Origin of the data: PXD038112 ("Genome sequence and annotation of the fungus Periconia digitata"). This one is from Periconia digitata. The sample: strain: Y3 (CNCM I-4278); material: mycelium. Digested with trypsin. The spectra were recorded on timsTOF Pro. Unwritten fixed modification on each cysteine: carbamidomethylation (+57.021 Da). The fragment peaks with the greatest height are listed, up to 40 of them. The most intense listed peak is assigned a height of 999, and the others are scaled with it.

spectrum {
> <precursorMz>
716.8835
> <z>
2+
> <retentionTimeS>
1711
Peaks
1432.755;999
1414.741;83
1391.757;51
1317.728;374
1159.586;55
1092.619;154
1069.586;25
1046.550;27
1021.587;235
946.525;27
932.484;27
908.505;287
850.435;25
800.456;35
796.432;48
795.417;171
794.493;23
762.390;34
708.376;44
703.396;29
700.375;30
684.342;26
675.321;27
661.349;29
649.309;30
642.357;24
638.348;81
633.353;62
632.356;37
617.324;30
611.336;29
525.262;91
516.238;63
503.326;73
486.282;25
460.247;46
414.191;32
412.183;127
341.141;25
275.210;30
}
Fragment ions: 275.210: y2, 632.356: y5, 795.417: y6, 908.505: y7, 1021.587: y8, 1092.619: y9, 1317.728: y11, 341.141: b3, 412.183: b4, 525.262: b5, 638.348: b6, 486.282: y4-NH3, 708.376: precursor-NH3++, 1432.755: precursor
Peptide call: DPQAIIYEIDKK
Probability correct: 99%
Alternative assignments: none in contention
Modifications: none; Chemical formula: C65H105N15O21; Calculated monoisotopic mass: 1431.7609 Da; Precursor error: -5.9 ppm; Intensity explained: 73%; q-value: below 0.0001; Protein match: ADF-H domain-containing protein (PDIGIT_LOCUS15294, A0A9W4UTJ7); Precursor neutral mass: 1431.752 Da